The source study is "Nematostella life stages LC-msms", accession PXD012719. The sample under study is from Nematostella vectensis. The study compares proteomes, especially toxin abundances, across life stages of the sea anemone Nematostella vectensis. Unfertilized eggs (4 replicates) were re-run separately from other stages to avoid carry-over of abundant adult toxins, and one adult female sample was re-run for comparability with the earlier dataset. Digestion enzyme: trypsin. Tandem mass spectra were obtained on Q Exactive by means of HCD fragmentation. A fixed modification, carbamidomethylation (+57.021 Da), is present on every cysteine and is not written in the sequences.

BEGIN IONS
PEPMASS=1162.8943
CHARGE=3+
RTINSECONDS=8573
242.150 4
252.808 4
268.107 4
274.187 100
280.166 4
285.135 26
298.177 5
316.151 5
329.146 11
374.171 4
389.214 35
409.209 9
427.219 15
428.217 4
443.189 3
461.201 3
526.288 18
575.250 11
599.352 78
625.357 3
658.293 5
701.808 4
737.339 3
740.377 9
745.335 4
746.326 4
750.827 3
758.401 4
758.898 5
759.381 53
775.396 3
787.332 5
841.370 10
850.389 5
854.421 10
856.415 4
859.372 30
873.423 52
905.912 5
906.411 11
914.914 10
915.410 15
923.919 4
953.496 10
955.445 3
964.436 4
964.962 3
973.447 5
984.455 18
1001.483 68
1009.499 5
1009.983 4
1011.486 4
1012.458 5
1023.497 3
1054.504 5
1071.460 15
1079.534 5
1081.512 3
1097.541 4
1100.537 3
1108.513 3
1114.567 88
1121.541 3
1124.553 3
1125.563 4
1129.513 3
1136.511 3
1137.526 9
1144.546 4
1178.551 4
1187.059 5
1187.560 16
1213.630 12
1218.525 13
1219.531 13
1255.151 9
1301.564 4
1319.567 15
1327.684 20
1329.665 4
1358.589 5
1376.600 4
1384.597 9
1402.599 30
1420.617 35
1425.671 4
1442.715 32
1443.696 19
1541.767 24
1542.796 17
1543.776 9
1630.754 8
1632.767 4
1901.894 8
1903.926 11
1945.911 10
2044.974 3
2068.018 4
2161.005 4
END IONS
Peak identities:
m/z 274.187: y2
m/z 1114.567: y9
m/z 599.352: y5
m/z 1001.483: y8
m/z 759.381: y6
m/z 873.423: y7
m/z 1420.617: b12
m/z 389.214: y3
m/z 1442.715: y12
m/z 1402.599: b12-H2O
m/z 859.372: b7
m/z 285.135: b2
m/z 1541.767: y13
m/z 1327.684: y11
m/z 526.288: int(PLSEV)
m/z 984.455: y8-NH3
m/z 1071.460: b9
m/z 1319.567: b11
m/z 915.410: b16-NH3++
m/z 427.219: int(PLSE)
m/z 1219.531: b10 M+1
m/z 1218.525: b10
m/z 1213.630: y10
m/z 575.250: int(PEFSN)
m/z 329.146: int(VDN)
m/z 1945.911: b17
m/z 841.370: b7-H2O
m/z 914.914: b16-H2O++
m/z 1137.526: b20++
m/z 1630.754: b14
m/z 973.447: b17++
m/z 658.293: b5
m/z 850.389: b15-H2O++
m/z 1187.059: b21++
m/z 298.177: int(PLS)
m/z 316.151: int(SEV)
m/z 1178.551: b21-NH3++
m/z 701.808: b12-H2O++
m/z 1425.671: y12-NH3
m/z 1301.564: b11-H2O
m/z 428.217: y7-H2O++
m/z 964.436: b17-H2O++
m/z 745.335: b6
m/z 242.150: int(IQ)
m/z 923.919: b16++
m/z 1097.541: y9-NH3
m/z 280.166: int(PLS-H2O)
m/z 374.171: int(PEF)
m/z 625.357: int(PLSEVV)
m/z 2044.974: b18
m/z 750.827: b13-NH3++
m/z 461.201: int(PEFS)
Shortlist:
* FHPEFSNPDFTTPLSEVVDNVIQNCPIDVR (prob. 0.99)
PTMs: only the fixed ones; Molecular formula: C155H232N40O50S; Theoretical neutral mass: 3485.6562 Da; Explained intensity: 77%; Protein: Actin-related protein 3 (NEMVEDRAFT_v1g165941, A7S3B3); Position in protein: 283-312; Cleavage: one end was not made by the enzyme